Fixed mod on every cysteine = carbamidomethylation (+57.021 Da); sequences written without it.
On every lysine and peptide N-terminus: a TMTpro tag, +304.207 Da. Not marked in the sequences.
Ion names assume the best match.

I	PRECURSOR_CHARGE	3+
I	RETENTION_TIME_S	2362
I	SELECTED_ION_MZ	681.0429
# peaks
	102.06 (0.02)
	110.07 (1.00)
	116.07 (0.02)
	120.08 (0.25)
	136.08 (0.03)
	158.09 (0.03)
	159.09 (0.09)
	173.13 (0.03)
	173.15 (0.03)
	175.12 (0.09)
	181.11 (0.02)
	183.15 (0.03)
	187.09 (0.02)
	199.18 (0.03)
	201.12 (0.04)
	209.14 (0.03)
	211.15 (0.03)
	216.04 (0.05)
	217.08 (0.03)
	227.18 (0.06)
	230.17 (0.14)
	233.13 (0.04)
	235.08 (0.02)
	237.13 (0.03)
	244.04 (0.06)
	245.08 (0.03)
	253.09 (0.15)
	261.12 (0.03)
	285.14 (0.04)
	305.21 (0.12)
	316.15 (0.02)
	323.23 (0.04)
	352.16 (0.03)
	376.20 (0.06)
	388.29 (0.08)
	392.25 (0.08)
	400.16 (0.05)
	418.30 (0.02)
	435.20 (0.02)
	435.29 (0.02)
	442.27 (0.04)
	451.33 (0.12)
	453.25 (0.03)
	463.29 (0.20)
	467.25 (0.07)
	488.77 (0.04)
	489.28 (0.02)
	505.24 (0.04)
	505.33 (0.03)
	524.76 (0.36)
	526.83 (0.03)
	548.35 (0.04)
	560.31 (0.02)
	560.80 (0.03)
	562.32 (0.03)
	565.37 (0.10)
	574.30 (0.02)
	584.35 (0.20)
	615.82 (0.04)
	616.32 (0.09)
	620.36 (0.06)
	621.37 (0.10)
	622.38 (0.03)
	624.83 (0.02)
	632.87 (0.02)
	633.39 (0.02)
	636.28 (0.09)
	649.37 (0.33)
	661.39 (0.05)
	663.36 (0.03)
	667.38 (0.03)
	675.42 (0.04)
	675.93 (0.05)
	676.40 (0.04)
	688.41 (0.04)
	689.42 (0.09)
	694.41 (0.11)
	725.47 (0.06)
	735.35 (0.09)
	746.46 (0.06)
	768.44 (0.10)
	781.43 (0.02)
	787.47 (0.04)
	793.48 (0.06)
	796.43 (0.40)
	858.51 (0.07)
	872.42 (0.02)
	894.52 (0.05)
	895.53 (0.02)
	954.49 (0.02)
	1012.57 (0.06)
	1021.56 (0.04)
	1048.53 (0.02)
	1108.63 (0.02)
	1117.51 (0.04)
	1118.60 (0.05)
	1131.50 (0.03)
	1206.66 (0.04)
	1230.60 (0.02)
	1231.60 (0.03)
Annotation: 102.06 -> E immonium, 110.07 -> H immonium, 120.08 -> F immonium, 159.09 -> W immonium, 173.13 -> VT-28 internal, 201.12 -> VT internal, 253.09 -> HD internal, 285.14 -> FH internal, 305.21 -> intact tag, 316.15 -> DVT internal, 352.16 -> HDV internal, 392.25 -> b1, 400.16 -> FHD internal, 435.29 -> a2, 451.33 -> y1, 463.29 -> b2, 467.25 -> b5^2, 524.76 -> b6^2, 548.35 -> y2-17, 565.37 -> y2, 574.30 -> b7^2, 615.82 -> b8-18^2, 621.37 -> a3, 624.83 -> b8^2, 649.37 -> b3, 676.40 -> y3-18, 694.41 -> y3, 768.44 -> a4, 793.48 -> y4, 796.43 -> b4, 894.52 -> y5, 1048.53 -> b6, 1108.63 -> y7
Likeliest peptide: SAWFHDVTVENK
Estimated confidence: 0.99
Modified residues: only the fixed ones | Chemical formula: C81[13C]14H143N19[15N]4O26 | Explained intensity: 59% | Backbone bonds with an ion: 11 of 11 | Source protein: Gamma-aminobutyric acid receptor subunit delta (Gabrd, P22933) | Residues: 131-142 | Residues whose order the peaks leave open: none
Likely also present: SLDKDPLLLSGTHVMEGSGR, charge 4, m/z 680.88; its peaks: 175.12 -> y1, 376.20 -> y4, 505.24 -> y5, 505.33 -> b2, 620.36 -> b3, 636.28 -> y6, 735.35 -> y7, 1117.51 -> y11, 1230.60 -> y12

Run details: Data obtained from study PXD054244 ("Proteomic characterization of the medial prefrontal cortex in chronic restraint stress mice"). The sample analysed here came from Mus musculus. Experimental condition: material: medial prefrontal cortex. Enzymatic digestion was performed using trypsin. Instrument | Orbitrap Fusion Lumos.